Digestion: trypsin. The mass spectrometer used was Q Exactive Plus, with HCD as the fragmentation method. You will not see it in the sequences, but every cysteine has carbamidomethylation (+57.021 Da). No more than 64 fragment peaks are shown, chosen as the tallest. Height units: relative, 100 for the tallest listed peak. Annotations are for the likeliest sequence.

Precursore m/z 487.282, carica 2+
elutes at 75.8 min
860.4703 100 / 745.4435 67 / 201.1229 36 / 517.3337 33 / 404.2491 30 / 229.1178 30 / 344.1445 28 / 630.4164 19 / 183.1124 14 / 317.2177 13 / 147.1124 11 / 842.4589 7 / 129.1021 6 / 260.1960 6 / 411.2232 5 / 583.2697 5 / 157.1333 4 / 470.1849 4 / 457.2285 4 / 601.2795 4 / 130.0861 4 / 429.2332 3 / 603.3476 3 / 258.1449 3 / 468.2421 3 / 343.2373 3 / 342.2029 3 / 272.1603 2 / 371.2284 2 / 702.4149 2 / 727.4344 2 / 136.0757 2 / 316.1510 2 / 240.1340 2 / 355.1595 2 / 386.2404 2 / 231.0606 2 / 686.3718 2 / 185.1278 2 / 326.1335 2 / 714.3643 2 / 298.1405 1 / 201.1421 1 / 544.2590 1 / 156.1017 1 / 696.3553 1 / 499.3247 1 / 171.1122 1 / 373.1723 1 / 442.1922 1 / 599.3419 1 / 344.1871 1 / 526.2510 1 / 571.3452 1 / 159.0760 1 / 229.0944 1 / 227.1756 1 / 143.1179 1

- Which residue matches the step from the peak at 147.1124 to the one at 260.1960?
  The observed gap, 113.0836, agrees with the residue mass of leucine or isoleucine (L/I), 113.0841.

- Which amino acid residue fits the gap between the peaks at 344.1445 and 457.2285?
  Gap 113.0840: leucine or isoleucine (L/I), residue mass 113.0841.

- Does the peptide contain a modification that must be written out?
  None.

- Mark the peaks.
  147.1124 [y1 +K]; 260.1960 [y2 +L]; 317.2177 [y3 +G]; 404.2491 [y4 +S]; 517.3337 [y5 +L]; 630.4164 [y6 +I]; 745.4435 [y7 +D]; 860.4703 [y8 +D]; 229.1178 [b2 +ID]; 344.1445 [b3 +D]; 457.2285 [b4 +I]; 714.3643 [b7 +LSG]; 129.1021 [y1-H2O]; 130.0861 [y1-NH3]; 386.2404 [y4-H2O]; 499.3247 [y5-H2O]; 727.4344 [y7-H2O]; 842.4589 [y8-H2O]; 326.1335 [b3-H2O]; 696.3553 [b7-H2O]; 201.1229 [a2]; 316.1510 [a3]; 429.2332 [a4]; 686.3718 [a7]; 143.1179 [internal GL-CO]; 171.1122 [internal GL]; 227.1756 [internal IL]; 231.0606 [internal DD]; 240.1340 [internal LSG-H2O]; 258.1449 [internal LSG]; 342.2029 [internal DIL]; 371.2284 [internal ILSG]

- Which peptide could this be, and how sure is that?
  IDDILSGLK
ID confidence: 0.99

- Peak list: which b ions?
  b2, b3, b4 and b7.

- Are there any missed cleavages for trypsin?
  No site was missed.

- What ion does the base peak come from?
  The signal at m/z 860.4703 is annotated y8: the last 8 residues (DDILSGLK), charge 1+.